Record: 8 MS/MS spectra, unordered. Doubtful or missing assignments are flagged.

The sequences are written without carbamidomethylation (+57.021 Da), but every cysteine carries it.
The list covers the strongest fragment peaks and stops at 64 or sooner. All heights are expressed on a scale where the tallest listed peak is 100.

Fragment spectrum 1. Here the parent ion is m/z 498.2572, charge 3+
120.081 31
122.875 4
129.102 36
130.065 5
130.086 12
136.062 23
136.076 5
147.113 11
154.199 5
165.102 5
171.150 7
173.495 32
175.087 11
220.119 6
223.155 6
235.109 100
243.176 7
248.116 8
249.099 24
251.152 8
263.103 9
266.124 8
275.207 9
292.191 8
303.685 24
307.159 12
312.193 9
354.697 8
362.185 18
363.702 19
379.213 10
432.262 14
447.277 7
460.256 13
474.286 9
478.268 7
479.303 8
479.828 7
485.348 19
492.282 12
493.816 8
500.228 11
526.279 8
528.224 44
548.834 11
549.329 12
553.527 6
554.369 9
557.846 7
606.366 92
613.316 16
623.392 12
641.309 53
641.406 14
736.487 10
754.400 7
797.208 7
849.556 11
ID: DFQHLISS(ph)PLKK
Confidence: 90%
Close rivals: DFQHLIS(ph)SPLKK, probability 10%
Mods: phosphorylation on S8 | Monoisotopic mass: 1491.7487 Da | Share of listed intensity explained: 44% | Protein match: Transcription termination factor 1 (TTF1, Q15361) | Stretches of unproven order: D1-F2, Q3-H4, S7-S8, P9-L10
Fragment matches (top candidate):
120.081 31 Imm-F
122.875 4 ?
129.102 36 y1-H2O
130.065 5 ?
130.086 12 y1-NH3
136.062 23 ?
136.076 5 ?
147.113 11 y1
154.199 5 ?
165.102 5 ?
171.150 7 ?
173.495 32 ?
175.087 11 ?
220.119 6 ?
223.155 6 ?
235.109 100 a2
243.176 7 y4²⁺
248.116 8 ?
249.099 24 ?
251.152 8 ?
263.103 9 b2
266.124 8 ?
275.207 9 y2
292.191 8 ?
303.685 24 ?
307.159 12 ?
312.193 9 ?
354.697 8 ?
362.185 18 ?
363.702 19 ?
379.213 10 internal-QHL
432.262 14 ?
447.277 7 ?
460.256 13 ?
474.286 9 ?
478.268 7 ?
479.303 8 ?
479.828 7 ?
485.348 19 y4
492.282 12 ?
493.816 8 ?
500.228 11 a4
526.279 8 internal-FQHL
528.224 44 b4
548.834 11 ?
549.329 12 ?
553.527 6 ?
554.369 9 y5-H3PO4
557.846 7 ?
606.366 92 ?
613.316 16 a5
623.392 12 ?
641.309 53 b5
641.406 14 y6-H3PO4
736.487 10 ?
754.400 7 b6
797.208 7 ?
849.556 11 ?

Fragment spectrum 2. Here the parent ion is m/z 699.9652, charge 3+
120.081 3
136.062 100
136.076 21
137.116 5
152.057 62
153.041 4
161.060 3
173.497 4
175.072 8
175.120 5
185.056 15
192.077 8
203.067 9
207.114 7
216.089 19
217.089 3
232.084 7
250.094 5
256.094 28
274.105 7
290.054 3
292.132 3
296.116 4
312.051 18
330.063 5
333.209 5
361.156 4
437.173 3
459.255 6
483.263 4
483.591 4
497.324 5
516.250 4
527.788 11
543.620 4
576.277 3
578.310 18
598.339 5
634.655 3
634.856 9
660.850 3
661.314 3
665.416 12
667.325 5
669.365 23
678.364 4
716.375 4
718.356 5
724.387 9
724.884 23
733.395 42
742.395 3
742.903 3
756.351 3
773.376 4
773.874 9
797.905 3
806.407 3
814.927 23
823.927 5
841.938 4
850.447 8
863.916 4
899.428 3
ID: DSAYQS(ph)ITHYRPVS(ph)ASR
Confidence: 45%
Close rivals: DSAYQS(ph)ITHYRPVSAS(ph)R, probability 30%; DSAY(ph)QSITHYRPVS(ph)ASR, probability 5%
Protein match: Emerin (EMD, P50402)
Fragment matches (top candidate):
120.081 3 ?
136.062 100 ?
136.076 21 Imm-Y
137.116 5 ?
152.057 62 ?
153.041 4 ?
161.060 3 ?
173.497 4 ?
175.072 8 a2
175.120 5 y1
185.056 15 b2-H2O
192.077 8 ?
203.067 9 b2
207.114 7 ?
216.089 19 ?
217.089 3 ?
232.084 7 ?
250.094 5 ?
256.094 28 b3-H2O
274.105 7 b3
290.054 3 ?
292.132 3 ?
296.116 4 ?
312.051 18 ?
330.063 5 ?
333.209 5 ?
361.156 4 ?
437.173 3 b4
459.255 6 y8-H3PO4²⁺
483.263 4 ?
483.591 4 ?
497.324 5 ?
516.250 4 ?
527.788 11 y9-H3PO4²⁺
543.620 4 ?
576.277 3 ?
578.310 18 y10-H3PO4²⁺
598.339 5 y6-H3PO4
634.655 3 ?
634.856 9 y11-H3PO4²⁺
660.850 3 ?
661.314 3 ?
665.416 12 ?
667.325 5 parent-H3PO4³⁺
669.365 23 ?
678.364 4 ?
716.375 4 ?
718.356 5 y12-H3PO4²⁺
724.387 9 ?
724.884 23 ?
733.395 42 ?
742.395 3 ?
742.903 3 ?
756.351 3 ?
773.376 4 ?
773.874 9 ?
797.905 3 ?
806.407 3 ?
814.927 23 ?
823.927 5 ?
841.938 4 ?
850.447 8 ?
863.916 4 y14-H3PO4²⁺
899.428 3 y15-H3PO4²⁺

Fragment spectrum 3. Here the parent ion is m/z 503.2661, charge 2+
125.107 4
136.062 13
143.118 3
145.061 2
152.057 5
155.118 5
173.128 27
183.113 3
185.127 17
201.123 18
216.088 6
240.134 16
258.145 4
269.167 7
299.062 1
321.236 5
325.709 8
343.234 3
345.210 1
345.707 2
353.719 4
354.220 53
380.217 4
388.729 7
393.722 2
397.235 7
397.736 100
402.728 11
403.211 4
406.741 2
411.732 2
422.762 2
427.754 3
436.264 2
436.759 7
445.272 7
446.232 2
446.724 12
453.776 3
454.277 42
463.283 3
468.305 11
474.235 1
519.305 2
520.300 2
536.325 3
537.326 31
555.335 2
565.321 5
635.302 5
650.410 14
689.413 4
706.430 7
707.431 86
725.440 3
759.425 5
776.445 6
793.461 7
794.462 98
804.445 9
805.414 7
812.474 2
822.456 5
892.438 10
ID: LSGLS(ph)FK(+8)R(+10)
Confidence: 99%
Mods: phosphorylation on S5, a heavy SILAC label on K7 and a heavy SILAC label on R8 | Monoisotopic mass: 1004.5175 Da | Share of listed intensity explained: 77% | Protein match: MARCKS-related protein (MARCKSL1, P49006) | Stretches of unproven order: none
Fragment matches:
125.107 4 ?
136.062 13 ?
143.118 3 ?
145.061 2 internal-SG
152.057 5 ?
155.118 5 ?
173.128 27 a2
183.113 3 b2-H2O
185.127 17 y1
201.123 18 b2
216.088 6 ?
240.134 16 b3-H2O
258.145 4 b3
269.167 7 y4-H3PO4²⁺
299.062 1 ?
321.236 5 y2
325.709 8 y5-H3PO4²⁺
343.234 3 ?
345.210 1 ?
345.707 2 ?
353.719 4 ?
354.220 53 y6-H3PO4²⁺
380.217 4 ?
388.729 7 ?
393.722 2 ?
397.235 7 ?
397.736 100 y7-H3PO4²⁺
402.728 11 ?
403.211 4 y6²⁺
406.741 2 ?
411.732 2 ?
422.762 2 ?
427.754 3 ?
436.264 2 ?
436.759 7 ?
445.272 7 ?
446.232 2 ?
446.724 12 y7²⁺
453.776 3 ?
454.277 42 parent-H3PO4²⁺
463.283 3 ?
468.305 11 y3
474.235 1 ?
519.305 2 ?
520.300 2 ?
536.325 3 ?
537.326 31 y4-H3PO4
555.335 2 ?
565.321 5 ?
635.302 5 y4
650.410 14 y5-H3PO4
689.413 4 ?
706.430 7 ?
707.431 86 y6-H3PO4
725.440 3 ?
759.425 5 ?
776.445 6 ?
793.461 7 ?
794.462 98 y7-H3PO4
804.445 9 ?
805.414 7 y6
812.474 2 ?
822.456 5 ?
892.438 10 y7

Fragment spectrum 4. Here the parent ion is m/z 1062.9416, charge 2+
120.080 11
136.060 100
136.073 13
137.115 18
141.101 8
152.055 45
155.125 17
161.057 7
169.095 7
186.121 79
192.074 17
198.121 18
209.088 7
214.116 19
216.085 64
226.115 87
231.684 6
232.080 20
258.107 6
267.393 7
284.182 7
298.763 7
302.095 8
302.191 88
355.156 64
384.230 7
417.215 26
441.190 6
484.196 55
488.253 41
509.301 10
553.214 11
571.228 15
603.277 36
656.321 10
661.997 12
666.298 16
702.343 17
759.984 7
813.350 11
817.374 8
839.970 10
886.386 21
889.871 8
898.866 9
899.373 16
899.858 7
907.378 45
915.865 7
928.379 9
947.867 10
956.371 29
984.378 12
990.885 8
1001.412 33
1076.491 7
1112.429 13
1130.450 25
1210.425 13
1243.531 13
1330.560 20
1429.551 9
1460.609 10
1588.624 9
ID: NVPQEESLEDS(ph)DVDADFK(+8)
Confidence: 99%
Mods: phosphorylation on S11 and a heavy SILAC label on K18 | Monoisotopic mass: 2123.8664 Da | Share of listed intensity explained: 61% | Protein match: Importin subunit alpha-4 (KPNA3, O00505) | Stretches of unproven order: N1-V2, P3-S11
Fragment matches:
120.080 11 Imm-F
136.060 100 ?
136.073 13 ?
137.115 18 y1-H2O
141.101 8 ?
152.055 45 ?
155.125 17 y1
161.057 7 ?
169.095 7 ?
186.121 79 a2
192.074 17 ?
198.121 18 internal-PQ-CO
209.088 7 ?
214.116 19 b2
216.085 64 ?
226.115 87 internal-PQ
231.684 6 ?
232.080 20 ?
258.107 6 internal-QE
267.393 7 ?
284.182 7 y2-H2O
298.763 7 ?
302.095 8 internal-DAD
302.191 88 y2
355.156 64 internal-PQE
384.230 7 ?
417.215 26 y3
441.190 6 ?
484.196 55 internal-PQEE
488.253 41 y4
509.301 10 ?
553.214 11 ?
571.228 15 internal-PQEES
603.277 36 y5
656.321 10 ?
661.997 12 ?
666.298 16 ?
702.343 17 y6
759.984 7 ?
813.350 11 ?
817.374 8 y7
839.970 10 ?
886.386 21 y8-H3PO4
889.871 8 ?
898.866 9 ?
899.373 16 ?
899.858 7 ?
907.378 45 y16-H3PO4²⁺
915.865 7 ?
928.379 9 ?
947.867 10 y16-NH3²⁺
956.371 29 y16²⁺
984.378 12 ?
990.885 8 ?
1001.412 33 y9-H3PO4
1076.491 7 ?
1112.429 13 ?
1130.450 25 y10-H3PO4
1210.425 13 y10-H2O
1243.531 13 y11-H3PO4
1330.560 20 y12-H3PO4
1429.551 9 ?
1460.609 10 ?
1588.624 9 ?

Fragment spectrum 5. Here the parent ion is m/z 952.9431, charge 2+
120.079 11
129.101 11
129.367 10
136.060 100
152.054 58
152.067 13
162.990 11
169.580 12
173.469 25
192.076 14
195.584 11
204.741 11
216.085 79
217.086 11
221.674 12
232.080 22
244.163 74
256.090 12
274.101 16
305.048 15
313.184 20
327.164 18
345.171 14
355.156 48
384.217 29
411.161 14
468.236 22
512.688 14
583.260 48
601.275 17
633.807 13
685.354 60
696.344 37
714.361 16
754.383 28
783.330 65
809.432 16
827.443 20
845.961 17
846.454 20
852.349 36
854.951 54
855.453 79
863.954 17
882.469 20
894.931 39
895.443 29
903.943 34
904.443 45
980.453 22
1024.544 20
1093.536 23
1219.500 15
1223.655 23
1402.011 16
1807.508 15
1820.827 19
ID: EGSVLDILKS(ph)PGFAS(ph)PK
Confidence: 99%
Mods: phosphorylation on S10 and phosphorylation on S15 | Monoisotopic mass: 1903.8734 Da | Share of listed intensity explained: 46% | Protein match: Nuclear pore complex protein Nup153 (NUP153, P49790) | Stretches of unproven order: E1-S3, V4-D6, K9-S10, P11-A14, P16-K17
Fragment matches:
120.079 11 Imm-F
129.101 11 y1-H2O
129.367 10 ?
136.060 100 ?
152.054 58 ?
152.067 13 ?
162.990 11 ?
169.580 12 ?
173.469 25 ?
192.076 14 ?
195.584 11 ?
204.741 11 ?
216.085 79 ?
217.086 11 ?
221.674 12 ?
232.080 22 ?
244.163 74 y2
256.090 12 b3-H2O
274.101 16 b3
305.048 15 ?
313.184 20 y3-H3PO4
327.164 18 ?
345.171 14 ?
355.156 48 b4-H2O
384.217 29 y4-H3PO4
411.161 14 y3
468.236 22 b5-H2O
512.688 14 ?
583.260 48 b6-H2O
601.275 17 b6
633.807 13 ?
685.354 60 y7-H3PO4
696.344 37 b7-H2O
714.361 16 b7
754.383 28 ?
783.330 65 y7
809.432 16 b8-H2O
827.443 20 b8
845.961 17 ?
846.454 20 ?
852.349 36 y8-H3PO4
854.951 54 ?
855.453 79 ?
863.954 17 ?
882.469 20 ?
894.931 39 ?
895.443 29 ?
903.943 34 parent-H3PO4²⁺
904.443 45 parent-H3PO4²⁺ 13C
980.453 22 y9-H3PO4
1024.544 20 b10-H3PO4
1093.536 23 y10-H3PO4
1219.500 15 ?
1223.655 23 ?
1402.011 16 ?
1807.508 15 ?
1820.827 19 ?

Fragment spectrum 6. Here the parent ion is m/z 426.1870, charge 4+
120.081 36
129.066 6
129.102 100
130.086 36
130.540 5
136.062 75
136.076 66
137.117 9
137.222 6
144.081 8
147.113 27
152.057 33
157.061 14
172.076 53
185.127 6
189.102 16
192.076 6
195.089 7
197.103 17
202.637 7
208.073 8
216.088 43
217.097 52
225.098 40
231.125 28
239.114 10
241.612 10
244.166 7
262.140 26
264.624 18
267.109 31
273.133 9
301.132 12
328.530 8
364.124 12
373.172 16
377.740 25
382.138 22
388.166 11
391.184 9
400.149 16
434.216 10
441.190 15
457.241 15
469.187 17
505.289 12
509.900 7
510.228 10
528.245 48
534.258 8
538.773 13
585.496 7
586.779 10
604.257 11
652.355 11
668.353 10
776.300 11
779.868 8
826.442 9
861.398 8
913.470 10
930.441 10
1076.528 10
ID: SS(ph)FSHYSGLKHEDK
Confidence: 55%
Close rivals: S(ph)SFSHYSGLKHEDK, probability 30%; SSFS(ph)HYSGLKHEDK, probability 15%
Protein match: SERPINE1 mRNA-binding protein 1 (SERBP1, Q8NC51)
Fragment matches (top candidate):
120.081 36 Imm-F
129.066 6 ?
129.102 100 y1-H2O
130.086 36 y1-NH3
130.540 5 ?
136.062 75 ?
136.076 66 Imm-Y
137.117 9 ?
137.222 6 ?
144.081 8 ?
147.113 27 y1
152.057 33 ?
157.061 14 b2-H3PO4
172.076 53 ?
185.127 6 ?
189.102 16 ?
192.076 6 ?
195.089 7 ?
197.103 17 ?
202.637 7 ?
208.073 8 ?
216.088 43 ?
217.097 52 ?
225.098 40 ?
231.125 28 ?
239.114 10 ?
241.612 10 ?
244.166 7 ?
262.140 26 y2
264.624 18 y4²⁺
267.109 31 ?
273.133 9 ?
301.132 12 ?
328.530 8 ?
364.124 12 internal-HED-H2O
373.172 16 y3-H2O
377.740 25 ?
382.138 22 internal-HED
388.166 11 internal-SHY
391.184 9 y3
400.149 16 ?
434.216 10 y11³⁺
441.190 15 ?
457.241 15 y8²⁺
469.187 17 ?
505.289 12 ?
509.900 7 ?
510.228 10 y4-H2O
528.245 48 y4
534.258 8 ?
538.773 13 y9²⁺
585.496 7 ?
586.779 10 ?
604.257 11 ?
652.355 11 ?
668.353 10 ?
776.300 11 ?
779.868 8 ?
826.442 9 y7
861.398 8 ?
913.470 10 y8
930.441 10 ?
1076.528 10 y9

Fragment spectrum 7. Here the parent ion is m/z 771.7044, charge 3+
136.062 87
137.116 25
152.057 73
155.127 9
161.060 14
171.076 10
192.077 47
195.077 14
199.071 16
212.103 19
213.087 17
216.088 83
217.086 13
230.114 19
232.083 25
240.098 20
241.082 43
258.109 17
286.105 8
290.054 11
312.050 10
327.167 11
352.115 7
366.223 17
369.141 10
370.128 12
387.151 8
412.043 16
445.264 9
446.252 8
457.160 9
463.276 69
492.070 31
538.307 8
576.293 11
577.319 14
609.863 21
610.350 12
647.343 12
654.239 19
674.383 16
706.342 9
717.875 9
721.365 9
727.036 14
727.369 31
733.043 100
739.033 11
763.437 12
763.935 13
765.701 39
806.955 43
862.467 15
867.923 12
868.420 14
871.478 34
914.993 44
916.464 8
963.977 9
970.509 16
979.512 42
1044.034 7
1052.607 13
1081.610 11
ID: QEESES(ph)PVER(+10)PLK(+8)ENPPNK(+8)
Confidence: 99%
Mods: phosphorylation on S6, a heavy SILAC label on R10, a heavy SILAC label on K13 and a heavy SILAC label on K19 | Monoisotopic mass: 2312.0896 Da | Share of listed intensity explained: 45% | Protein match: SRSF protein kinase 1 (SRPK1, Q96SB4) | Stretches of unproven order: Q1-E2, S4-V8, P11-E14, P17-N18
Fragment matches:
136.062 87 ?
137.116 25 y1-H2O
152.057 73 ?
155.127 9 y1
161.060 14 ?
171.076 10 ?
192.077 47 ?
195.077 14 ?
199.071 16 internal-ES-H2O
212.103 19 internal-NP
213.087 17 ?
216.088 83 ?
217.086 13 internal-ES
230.114 19 a2
232.083 25 ?
240.098 20 b2-H2O
241.082 43 b2-NH3
258.109 17 b2
286.105 8 ?
290.054 11 ?
312.050 10 ?
327.167 11 ?
352.115 7 ?
366.223 17 y3
369.141 10 b3-H2O
370.128 12 b3-NH3
387.151 8 b3
412.043 16 ?
445.264 9 y4-H2O
446.252 8 y4-NH3
457.160 9 b4-NH3
463.276 69 y4
492.070 31 ?
538.307 8 ?
576.293 11 ?
577.319 14 y5
609.863 21 y10²⁺
610.350 12 ?
647.343 12 ?
654.239 19 ?
674.383 16 y11²⁺
706.342 9 ?
717.875 9 ?
721.365 9 ?
727.036 14 ?
727.369 31 ?
733.043 100 ?
739.033 11 ?
763.437 12 y13-H2O²⁺
763.935 13 y13-NH3²⁺
765.701 39 parent-H2O³⁺
806.955 43 y14-H3PO4²⁺
862.467 15 ?
867.923 12 ?
868.420 14 ?
871.478 34 y15-H3PO4²⁺
914.993 44 y16-H3PO4²⁺
916.464 8 ?
963.977 9 y16²⁺
970.509 16 ?
979.512 42 y17-H3PO4²⁺
1044.034 7 y18-H3PO4²⁺
1052.607 13 y9
1081.610 11 ?

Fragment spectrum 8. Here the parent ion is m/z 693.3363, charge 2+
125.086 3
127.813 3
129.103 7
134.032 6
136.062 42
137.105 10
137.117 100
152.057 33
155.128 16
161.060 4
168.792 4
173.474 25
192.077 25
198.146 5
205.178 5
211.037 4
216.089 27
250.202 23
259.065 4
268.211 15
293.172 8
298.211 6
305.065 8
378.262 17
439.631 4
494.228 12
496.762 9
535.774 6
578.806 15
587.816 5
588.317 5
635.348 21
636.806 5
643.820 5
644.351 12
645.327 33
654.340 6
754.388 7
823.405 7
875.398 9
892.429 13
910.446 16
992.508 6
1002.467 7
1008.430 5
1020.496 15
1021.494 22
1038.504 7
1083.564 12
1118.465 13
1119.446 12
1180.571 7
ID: IK(+8)QSS(ph)QDNELK(+8)
Confidence: 85%
Close rivals: IK(+8)QS(ph)SQDNELK(+8), probability 15%
Mods: a heavy SILAC label on K2, phosphorylation on S5 and a heavy SILAC label on K11 | Monoisotopic mass: 1384.6570 Da | Share of listed intensity explained: 42% | Protein match: Peptidyl-prolyl cis-trans isomerase G (PPIG, Q13427) | Stretches of unproven order: S4-S5, Q6-D7, N8-E9
Fragment matches (top candidate):
125.086 3 ?
127.813 3 ?
129.103 7 ?
134.032 6 ?
136.062 42 ?
137.105 10 ?
137.117 100 y1-H2O
152.057 33 ?
155.128 16 y1
161.060 4 ?
168.792 4 ?
173.474 25 ?
192.077 25 ?
198.146 5 ?
205.178 5 ?
211.037 4 ?
216.089 27 ?
250.202 23 b2
259.065 4 ?
268.211 15 y2
293.172 8 ?
298.211 6 ?
305.065 8 ?
378.262 17 b3
439.631 4 ?
494.228 12 ?
496.762 9 ?
535.774 6 ?
578.806 15 ?
587.816 5 y10-H3PO4²⁺
588.317 5 y10-H3PO4²⁺ 13C
635.348 21 ?
636.806 5 y10²⁺
643.820 5 ?
644.351 12 parent-H3PO4²⁺
645.327 33 ?
654.340 6 ?
754.388 7 y6
823.405 7 y7-H3PO4
875.398 9 b7
892.429 13 ?
910.446 16 y8-H3PO4
992.508 6 ?
1002.467 7 ?
1008.430 5 y8
1020.496 15 b9-H3PO4
1021.494 22 ?
1038.504 7 y9-H3PO4
1083.564 12 ?
1118.465 13 b9
1119.446 12 y9-NH3
1180.571 7 ?

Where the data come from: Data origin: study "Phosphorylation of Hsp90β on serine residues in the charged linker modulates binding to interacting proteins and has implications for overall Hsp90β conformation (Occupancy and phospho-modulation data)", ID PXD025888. In terms of species, the sample is from Homo sapiens. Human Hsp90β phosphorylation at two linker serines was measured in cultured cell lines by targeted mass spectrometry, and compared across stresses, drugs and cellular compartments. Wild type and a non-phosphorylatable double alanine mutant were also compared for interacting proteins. Instrument of acquisition: Orbitrap Fusion.